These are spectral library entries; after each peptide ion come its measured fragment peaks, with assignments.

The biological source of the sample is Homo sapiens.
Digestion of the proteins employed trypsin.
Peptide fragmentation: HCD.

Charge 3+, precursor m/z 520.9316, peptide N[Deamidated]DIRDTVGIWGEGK
{120.082, 7.6}
{129.104, 11.4} <y1-H2O>
{130.087, 4.2} <y1-NH3>
{132.082, 5.3}
{134.995, 7.8}
{143.119, 16.2} <int(GI-CO)>
{147.114, 6.1} <y1>
{157.135, 31.5}
{159.093, 33.2} <imm W>
{170.061, 8.3}
{171.114, 4.3} <int(GI)>
{173.130, 5.3} <int(TV-CO)>
{185.057, 4.2}
{185.130, 9.7}
{186.124, 4.1} <y2-H2O>
{201.126, 4.6} <int(TV)>
{204.136, 27.9} <y2>
{231.063, 6.1} <b2>
{280.132, 27.6} <y5-NH3++>
{288.206, 9.4}
{288.644, 6.2} <y5++>
{299.065, 8.1}
{301.062, 4.2}
{315.169, 9.1} <y3-H2O>
{333.180, 8.5} <y3>
{344.670, 6.0}
{349.662, 7.2} <b6-H2O++>
{358.668, 7.7} <b6++>
{373.152, 5.8} <int(WGE)>
{390.202, 51.8} <y4>
{394.204, 12.5}
{458.276, 5.4}
{468.261, 4.4}
{477.244, 4.8}
{486.273, 7.9} <int(IRDT)>
{501.669, 4.3}
{557.346, 5.7}
{558.272, 5.0} <y5-H2O>
{559.266, 4.8}
{566.299, 7.9}
{576.283, 100.0} <y5>
{585.342, 4.0}
{615.279, 8.2} <b5>
{642.363, 16.4}
{652.753, 4.4}
{665.867, 7.2} <y12++>
{672.292, 4.5}
{678.765, 4.1}
{687.770, 11.5}
{688.256, 10.3}
{689.372, 7.9} <y6>
{695.342, 7.6}
{698.318, 15.4} <b6-H2O>
{716.327, 43.6} <b6>
{727.454, 4.9}
{746.390, 55.8} <y7>
{787.401, 7.0} <a7>
{815.397, 11.6} <b7>
{842.409, 12.9}
{872.419, 65.1} <b8>
{929.443, 19.7}
{957.508, 7.2} <a9>
{985.503, 17.2} <b9>
{1002.326, 5.5}
Probability correct: 99%

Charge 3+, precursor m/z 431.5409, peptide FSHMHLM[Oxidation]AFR
{110.072, 22.1} <imm H>
{120.081, 100.0} <imm F>
{129.103, 10.1}
{136.076, 6.2}
{143.118, 6.0}
{147.113, 5.2}
{159.113, 7.9}
{162.092, 6.9}
{175.120, 13.0} <y1>
{193.108, 5.8}
{201.124, 6.9}
{207.113, 15.2} <a2>
{208.072, 4.3}
{208.954, 36.6}
{210.951, 20.3}
{225.099, 25.1}
{235.108, 5.8} <b2>
{241.112, 4.5}
{269.107, 16.3}
{274.014, 4.7}
{275.125, 3.9}
{284.010, 38.3}
{305.162, 4.2} <y2-NH3>
{306.639, 4.3}
{313.025, 29.7}
{318.924, 6.3}
{320.920, 12.8}
{322.187, 4.0} <y2>
{332.174, 13.0}
{338.688, 6.9}
{344.978, 4.7}
{353.506, 14.3} <y8+++>
{356.139, 7.5} <int(SHM)>
{361.026, 12.9}
{361.184, 4.0}
{361.518, 4.1}
{382.518, 9.8} <y9+++>
{388.155, 7.1}
{393.225, 20.9} <y3>
{395.705, 7.0} <y6++>
{410.206, 4.3} <parent-CH4SO+++>
{429.228, 5.3} <y7-CH4SO++>
{461.226, 9.6} <y7++>
{476.264, 19.3} <y4-CH4SO>
{493.199, 5.2} <int(SHMH)>
{497.758, 8.0} <y8-CH4SO++>
{524.266, 14.7}
{529.756, 8.8} <y8++>
{539.329, 4.3}
{540.262, 12.1} <y4>
{541.270, 17.9} <y9-CH4SO++>
{573.271, 13.0} <y9++>
{589.352, 13.8}
{612.275, 4.1} <a5>
{637.353, 5.6}
{640.266, 4.6} <b5>
{653.345, 10.5} <y5>
{676.370, 8.2}
{715.411, 4.8}
{726.407, 16.4} <y6-CH4SO>
{774.406, 5.1}
{790.401, 12.0} <y6>
{857.451, 15.5} <y7-CH4SO>
{921.448, 5.7} <y7>
Probability correct: 99%

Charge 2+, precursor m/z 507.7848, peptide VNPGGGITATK
{101.072, 2.4}
{102.056, 2.3}
{104.053, 3.5}
{110.072, 3.8}
{115.087, 2.2}
{120.081, 16.7}
{127.087, 4.5} <int(PG-CO)>
{129.103, 29.7} <y1-H2O>
{130.087, 17.5} <y1-NH3>
{136.076, 8.0}
{143.082, 2.9}
{143.118, 4.9}
{147.113, 30.4} <y1>
{155.082, 7.8} <int(PG)>
{169.098, 13.0}
{173.093, 3.6} <int(TA)>
{185.092, 3.4}
{185.129, 2.2}
{185.165, 2.3}
{186.124, 6.2} <a2>
{187.109, 4.4}
{187.145, 3.0}
{197.093, 13.8} <b2-NH3>
{199.182, 2.2}
{201.124, 2.5}
{212.103, 3.2} <int(NP)>
{214.119, 23.8} <b2>
{227.115, 2.3}
{230.078, 3.3}
{235.145, 2.8}
{244.166, 8.1}
{248.161, 4.9} <y2>
{251.102, 4.4}
{269.125, 3.7} <int(NPG)>
{278.154, 7.4}
{294.182, 15.8}
{319.199, 2.9} <y3>
{354.216, 3.2}
{355.181, 2.4}
{382.208, 6.0} <int(PGGGI)>
{401.228, 100.0} <y9++>
{420.249, 8.1} <y4>
{441.220, 7.6}
{449.776, 3.5}
{451.724, 2.2}
{471.301, 4.3}
{483.257, 2.2} <int(PGGGIT)>
{490.268, 3.9}
{494.238, 4.4}
{498.255, 2.3}
{498.758, 2.4}
{499.280, 4.8}
{554.295, 3.7}
{637.329, 2.3}
{647.374, 13.0} <y7>
{659.383, 2.6}
{692.337, 9.6}
{704.397, 25.3} <y8>
{720.333, 26.0}
{772.467, 2.6}
{783.438, 4.0} <y9-H2O>
{801.450, 51.6} <y9>
{839.410, 3.1}
{867.406, 4.5}
Probability correct: 99%

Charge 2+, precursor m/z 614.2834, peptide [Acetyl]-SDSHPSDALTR
{102.054, 2.3} <a1>
{110.071, 36.4} <imm H>
{120.081, 4.0}
{129.102, 5.9}
{130.086, 1.5}
{133.043, 1.1}
{136.075, 1.9}
{147.112, 2.0}
{166.060, 1.4}
{175.118, 6.6} <y1>
{187.107, 1.1}
{197.103, 5.9} <int(SH-CO)>
{207.113, 3.4}
{208.071, 1.1}
{217.081, 1.5} <a2>
{218.149, 1.2}
{225.098, 7.7} <int(SH)>
{227.065, 2.0} <b2-H2O>
{245.077, 2.6} <b2>
{314.098, 1.2} <b3-H2O>
{332.107, 1.7} <b3>
{368.115, 1.4}
{380.201, 3.1} <y7++>
{405.151, 1.8}
{423.162, 7.7}
{433.144, 1.9}
{439.726, 1.9} <y8-H2O++>
{441.173, 10.6} <a4>
{448.731, 10.7} <y8++>
{451.156, 8.3} <b4-H2O>
{460.287, 7.1} <y4>
{469.167, 15.8} <b4>
{492.249, 10.5} <y9++>
{544.760, 1.2}
{549.760, 3.0} <y10++>
{565.256, 1.3}
{566.215, 1.2} <b5>
{575.312, 1.6} <y5>
{596.272, 2.7}
{599.277, 5.1}
{604.796, 1.2}
{605.278, 23.6} <parent-H2O++>
{630.317, 2.0}
{661.350, 1.3}
{662.344, 7.2} <y6>
{742.373, 1.8} <y7-NH3>
{759.398, 100.0} <y7>
{768.277, 2.6} <b7>
{781.385, 1.2}
{891.415, 1.3}
{896.453, 3.3} <y8>
{952.391, 1.4} <b9>
{983.495, 3.2} <y9>
{992.465, 1.2}
Probability correct: 99%

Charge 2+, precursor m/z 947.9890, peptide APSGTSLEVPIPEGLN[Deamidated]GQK
{101.071, 13.7} <imm Q>
{102.055, 15.8} <imm E>
{104.053, 24.8}
{120.081, 15.3}
{126.055, 9.0}
{129.102, 28.7} <y1-H2O>
{130.086, 16.8} <y1-NH3>
{136.075, 9.2}
{141.102, 8.4} <a2>
{147.112, 28.0} <y1>
{157.097, 8.0} <int(PS-CO)>
{169.097, 14.0} <b2>
{175.118, 10.8}
{185.091, 12.1} <int(PS)>
{187.107, 58.1}
{197.128, 10.9} <int(VP)>
{201.123, 15.3} <int(SL)>
{204.134, 13.1}
{213.086, 10.4}
{215.102, 52.4}
{216.097, 7.9}
{227.102, 8.7} <int(PE)>
{244.092, 19.3}
{245.076, 10.4}
{248.160, 26.9}
{260.196, 14.4}
{325.149, 8.6}
{332.192, 21.5} <y3>
{343.160, 12.8} <int(PSGT)>
{346.142, 8.8}
{361.243, 10.5}
{373.135, 13.5}
{414.197, 8.9} <b5>
{414.270, 49.6}
{447.219, 35.7} <y4>
{475.286, 22.5}
{501.229, 8.3} <b6>
{512.236, 9.0} <int(PEGLN[Deamidated])>
{596.304, 12.7} <b7-H2O>
{614.312, 8.9} <b7>
{616.317, 8.2}
{616.821, 8.6}
{617.325, 14.1} <y6>
{642.281, 78.6}
{672.318, 9.8}
{721.421, 13.7}
{725.341, 8.5} <b8-H2O>
{743.355, 28.2} <b8>
{824.408, 12.2} <b9-H2O>
{825.411, 15.7} <y8-H2O>
{842.424, 37.9} <b9>
{843.420, 84.5} <y8>
{850.464, 8.4}
{851.534, 18.7}
{933.333, 13.7}
{944.887, 9.8}
{970.949, 12.2}
{974.420, 11.9}
{1052.556, 12.5} <b11>
{1053.555, 100.0} <y10>
{1140.563, 10.3}
{1152.619, 18.4} <y11>
{1281.658, 11.1} <y12>
{1283.546, 14.8}
Probability correct: 98%